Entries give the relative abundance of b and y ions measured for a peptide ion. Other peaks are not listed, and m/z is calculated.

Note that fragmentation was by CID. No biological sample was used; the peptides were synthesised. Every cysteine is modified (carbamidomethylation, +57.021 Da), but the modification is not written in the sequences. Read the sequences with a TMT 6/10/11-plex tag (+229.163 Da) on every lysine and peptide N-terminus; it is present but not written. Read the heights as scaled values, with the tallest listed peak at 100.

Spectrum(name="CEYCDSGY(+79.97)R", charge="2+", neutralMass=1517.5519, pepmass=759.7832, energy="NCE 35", data=[(957.364, 100.0, "b5"), (562.202, 86.0, "y4"), (519.243, 13.0, "b2"), (682.307, 13.0, "b3"), (1000.323, 13.0, "y7"), (390.201, 8.0, "b1"), (1344.448, 8.0, "b8"), (677.229, 7.0, "y5"), (842.337, 7.0, "b4"), (1044.396, 6.0, "b6"), (1101.418, 6.0, "b7"), (418.149, 5.0, "y2"), (475.170, 3.0, "y3"), (837.260, 3.0, "y6"), (281.605, 2.0, "y4 2+"), (1129.366, 2.0, "y8"), (565.186, 1.0, "y8 2+")])

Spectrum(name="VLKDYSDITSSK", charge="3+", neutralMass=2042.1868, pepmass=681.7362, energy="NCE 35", data=[(640.369, 100.0, "b7 2+"), (457.807, 47.0, "b4 2+"), (764.472, 27.0, "y5"), (651.387, 16.0, "y4"), (857.985, 14.0, "y11 2+"), (1129.594, 12.0, "y8"), (696.911, 10.0, "b8 2+"), (550.340, 9.0, "y3"), (747.434, 8.0, "b9 2+"), (539.339, 6.0, "b5 2+"), (463.308, 5.0, "y2"), (582.855, 5.0, "b6 2+"), (801.443, 4.0, "y10 2+"), (966.531, 4.0, "y7"), (329.239, 3.0, "b1"), (376.276, 3.0, "y1"), (400.294, 3.0, "b3 2+"), (790.950, 3.0, "b10 2+"), (879.498, 3.0, "y6"), (442.323, 2.0, "b2"), (834.466, 1.0, "b11 2+"), (914.608, 1.0, "b4"), (1244.621, 1.0, "y9"), (1279.730, 1.0, "b7")])

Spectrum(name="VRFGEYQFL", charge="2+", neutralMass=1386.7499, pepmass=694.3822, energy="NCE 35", data=[(555.301, 100.0, "b7 2+"), (628.835, 39.0, "b8 2+"), (1109.594, 24.0, "b7"), (409.740, 14.0, "b5 2+"), (818.472, 10.0, "b5"), (981.536, 9.0, "b6"), (491.271, 8.0, "b6 2+"), (279.170, 6.0, "y2"), (329.239, 4.0, "b1"), (1059.526, 4.0, "y8"), (485.340, 3.0, "b2"), (1256.662, 2.0, "b8"), (345.218, 1.0, "b4 2+"), (632.408, 1.0, "b3")])

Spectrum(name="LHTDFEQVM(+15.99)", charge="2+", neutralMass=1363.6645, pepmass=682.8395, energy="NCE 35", data=[(550.782, 100.0, "b7 2+"), (600.317, 79.0, "b8 2+"), (1100.557, 33.0, "b7"), (972.499, 23.0, "b6"), (265.122, 14.0, "y2"), (1199.626, 14.0, "b8"), (696.388, 10.0, "b4"), (843.456, 10.0, "b5"), (486.753, 6.0, "b6 2+"), (480.313, 5.0, "b2"), (393.180, 4.0, "y3"), (422.232, 3.0, "b5 2+"), (581.361, 3.0, "b3"), (343.254, 2.0, "b1"), (522.223, 2.0, "y4"), (885.366, 2.0, "y7"), (784.318, 1.0, "y6"), (1022.425, 1.0, "y8")])

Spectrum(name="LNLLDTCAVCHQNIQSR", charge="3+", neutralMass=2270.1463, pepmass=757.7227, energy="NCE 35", data=[(737.338, 100.0, "y12 2+"), (798.492, 96.0, "b5"), (1042.485, 79.0, "y8"), (882.454, 71.0, "y7"), (617.337, 57.0, "y5"), (745.395, 51.0, "y6"), (683.465, 40.0, "b4"), (827.916, 40.0, "b12 2+"), (570.381, 38.0, "b3"), (1130.608, 34.0, "b8"), (941.479, 32.0, "b14 2+"), (1229.676, 32.0, "b9"), (571.280, 31.0, "y9 2+"), (1059.571, 31.0, "b7"), (884.937, 30.0, "b13 2+"), (1005.509, 30.0, "b15 2+"), (521.746, 29.0, "y8 2+"), (441.731, 25.0, "y7 2+"), (686.814, 25.0, "y11 2+"), (503.294, 20.0, "y4"), (899.540, 20.0, "b6"), (1141.553, 19.0, "y9"), (390.210, 18.0, "y3"), (1389.707, 17.0, "b10"), (964.957, 15.0, "y16 2+"), (457.297, 14.0, "b2"), (606.799, 14.0, "y10 2+"), (343.254, 13.0, "b1"), (1212.590, 12.0, "y10"), (1049.025, 9.0, "b16 2+"), (262.151, 8.0, "y2"), (763.886, 7.0, "b11 2+"), (851.393, 7.0, "y14 2+"), (373.201, 4.0, "y6 2+"), (1372.621, 4.0, "y11"), (907.935, 3.0, "y15 2+"), (794.851, 2.0, "y13 2+"), (1526.766, 2.0, "b11"), (1473.669, 1.0, "y12")])

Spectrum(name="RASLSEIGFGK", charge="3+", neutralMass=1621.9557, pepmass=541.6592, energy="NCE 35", data=[(437.253, 100.0, "b6 2+"), (637.387, 74.0, "y4"), (433.297, 62.0, "y2"), (522.306, 37.0, "b8 2+"), (493.795, 36.0, "b7 2+"), (580.366, 26.0, "y3"), (595.840, 18.0, "b9 2+"), (873.499, 17.0, "b6"), (750.471, 13.0, "y5"), (376.276, 11.0, "y1"), (1043.605, 8.0, "b8"), (372.732, 7.0, "b5 2+"), (290.686, 5.0, "y3 2+"), (624.351, 5.0, "b10 2+"), (986.583, 5.0, "b7"), (272.674, 2.0, "b3 2+"), (657.424, 2.0, "b4"), (744.457, 2.0, "b5"), (329.216, 1.0, "b4 2+"), (879.514, 1.0, "y6")])

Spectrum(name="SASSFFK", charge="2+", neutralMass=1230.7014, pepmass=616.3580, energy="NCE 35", data=[(844.477, 100.0, "y5"), (376.276, 84.0, "y1"), (523.344, 79.0, "y2"), (757.445, 70.0, "y4"), (915.514, 69.0, "y6"), (317.202, 60.0, "b1"), (709.372, 59.0, "b5"), (670.413, 58.0, "y3"), (388.239, 52.0, "b2"), (475.271, 52.0, "b3"), (856.440, 50.0, "b6"), (562.303, 48.0, "b4"), (458.260, 4.0, "y6 2+")])

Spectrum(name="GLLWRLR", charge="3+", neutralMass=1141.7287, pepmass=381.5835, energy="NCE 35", data=[(428.274, 100.0, "b5 2+"), (400.276, 72.0, "b2"), (513.360, 59.0, "b3"), (175.119, 28.0, "y1"), (288.203, 27.0, "y2"), (484.816, 21.0, "b6 2+"), (372.237, 16.0, "y5 2+"), (287.192, 9.0, "b1"), (315.695, 7.0, "y4 2+"), (699.439, 6.0, "b4"), (630.383, 3.0, "y4"), (444.304, 2.0, "y3"), (222.656, 1.0, "y3 2+")])

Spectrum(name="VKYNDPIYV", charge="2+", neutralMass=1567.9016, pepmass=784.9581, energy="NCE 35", data=[(539.818, 100.0, "b5 2+"), (644.887, 41.0, "b7 2+"), (726.419, 23.0, "b8 2+"), (1078.630, 16.0, "b5"), (588.345, 7.0, "b6 2+"), (491.286, 5.0, "y4"), (482.305, 3.0, "b4 2+"), (281.150, 1.0, "y2"), (686.497, 1.0, "b2"), (963.603, 1.0, "b4"), (1288.767, 1.0, "b7")])

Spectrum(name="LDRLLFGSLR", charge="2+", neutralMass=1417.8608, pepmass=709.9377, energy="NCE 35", data=[(458.281, 100.0, "b2"), (481.301, 78.0, "y8 2+"), (692.409, 66.0, "y6"), (961.594, 60.0, "y8"), (1244.756, 40.0, "b9"), (805.493, 38.0, "y7"), (622.882, 31.0, "b9 2+"), (614.382, 17.0, "b3"), (566.340, 11.0, "b8 2+"), (343.254, 9.0, "b1"), (579.325, 9.0, "y5"), (1131.672, 7.0, "b8"), (432.257, 6.0, "y4"), (538.814, 6.0, "y9 2+"), (987.619, 6.0, "b6"), (840.550, 5.0, "b5"), (288.203, 4.0, "y2"), (494.313, 4.0, "b6 2+"), (1044.640, 4.0, "b7"), (522.824, 3.0, "b7 2+"), (375.235, 2.0, "y3"), (420.779, 2.0, "b5 2+"), (727.466, 2.0, "b4"), (1076.621, 2.0, "y9")])

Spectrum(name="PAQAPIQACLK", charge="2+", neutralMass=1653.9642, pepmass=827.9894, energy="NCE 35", data=[(1058.623, 100.0, "y7"), (526.319, 64.0, "b3"), (597.356, 53.0, "b4"), (1129.660, 33.0, "y8"), (398.260, 19.0, "b2"), (720.428, 17.0, "y4"), (649.390, 16.0, "y3"), (376.276, 14.0, "y1"), (935.551, 14.0, "b7"), (848.486, 10.0, "y5"), (807.493, 9.0, "b6"), (1006.588, 9.0, "b8"), (1257.719, 9.0, "y9"), (1279.703, 9.0, "b10"), (489.360, 8.0, "y2"), (1166.619, 8.0, "b9"), (1328.756, 5.0, "y10"), (961.570, 4.0, "y6"), (694.409, 3.0, "b5")])

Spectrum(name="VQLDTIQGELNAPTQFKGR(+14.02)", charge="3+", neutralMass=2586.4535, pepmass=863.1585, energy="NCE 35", data=[(1076.641, 100.0, "y7"), (952.034, 91.0, "y15 2+"), (685.408, 71.0, "b4"), (899.540, 50.0, "b6"), (786.456, 43.0, "b5"), (1130.118, 41.0, "y18 2+"), (538.824, 40.0, "y7 2+"), (687.906, 40.0, "y10 2+"), (1027.599, 37.0, "b7"), (1213.663, 36.0, "b9"), (780.938, 27.0, "y12 2+"), (1261.721, 26.0, "y9"), (574.343, 24.0, "y8 2+"), (844.968, 24.0, "y13 2+"), (1009.547, 24.0, "y16 2+"), (1147.678, 23.0, "y8"), (457.297, 22.0, "b2"), (1066.089, 20.0, "y17 2+"), (631.364, 14.0, "y9 2+"), (329.239, 13.0, "b1"), (1511.827, 13.0, "b12"), (570.381, 12.0, "b3"), (901.510, 12.0, "y14 2+"), (1440.790, 11.0, "b11"), (750.482, 10.0, "y4"), (1084.620, 10.0, "b8"), (752.428, 9.0, "y11 2+"), (979.589, 9.0, "y6"), (1326.747, 9.0, "b10"), (1171.660, 8.0, "b17 2+"), (1560.870, 8.0, "y12"), (1200.170, 7.0, "b18 2+"), (1374.806, 7.0, "y10"), (375.745, 4.0, "y4 2+"), (878.541, 4.0, "y5"), (603.414, 3.0, "y3"), (302.211, 2.0, "y3 2+"), (439.774, 2.0, "y5 2+"), (490.298, 2.0, "y6 2+"), (1503.848, 1.0, "y11")])

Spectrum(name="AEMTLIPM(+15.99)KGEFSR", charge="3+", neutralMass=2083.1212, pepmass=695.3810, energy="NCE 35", data=[(598.818, 100.0, "y8 2+"), (775.422, 100.0, "b5"), (888.506, 100.0, "b6"), (838.462, 50.0, "b11 2+")])